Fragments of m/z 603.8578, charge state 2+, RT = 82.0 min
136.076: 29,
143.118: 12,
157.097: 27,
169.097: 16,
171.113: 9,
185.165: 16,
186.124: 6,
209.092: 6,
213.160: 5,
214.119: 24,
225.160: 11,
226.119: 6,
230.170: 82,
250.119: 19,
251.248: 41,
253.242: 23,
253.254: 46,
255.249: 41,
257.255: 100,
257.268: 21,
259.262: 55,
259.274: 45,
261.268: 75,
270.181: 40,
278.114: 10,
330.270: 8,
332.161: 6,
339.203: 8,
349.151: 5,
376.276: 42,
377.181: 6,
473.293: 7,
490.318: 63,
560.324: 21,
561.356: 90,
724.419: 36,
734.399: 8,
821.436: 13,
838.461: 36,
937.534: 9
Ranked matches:
1. VGLVNYANK[+229.1629] [confident]
Chemical formula: C52[13C]4H92N13[15N]O15
Error: +3.3 ppm
Matched intensity: 43%
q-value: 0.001
Measured neutral mass: 1205.701 Da
Order taken from the database: V1-G2
Fragment annotation: 136.076 (imm. Y) | 157.097 (b2) | 230.170 (whole tag) | 270.181 (b3) | 349.151 (NYA internal) | 376.276 (y1) | 377.181 (VNY internal) | 473.293 (y2-NH3) | 490.318 (y2) | 561.356 (y3) | 724.419 (y4) | 821.436 (y5-NH3) | 838.461 (y5) | 937.534 (y6)

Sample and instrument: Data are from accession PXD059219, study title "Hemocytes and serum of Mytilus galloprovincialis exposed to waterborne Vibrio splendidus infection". The biological material was derived from Mytilus galloprovincialis. The sample: run type: fraction series; material: hemocytes; tmt mix: 5 control and 5 Vibrio splendidus infected pools; fraction: high pH fraction 4. The proteins underwent trypsin digestion. Instrument = LTQ Orbitrap Elite.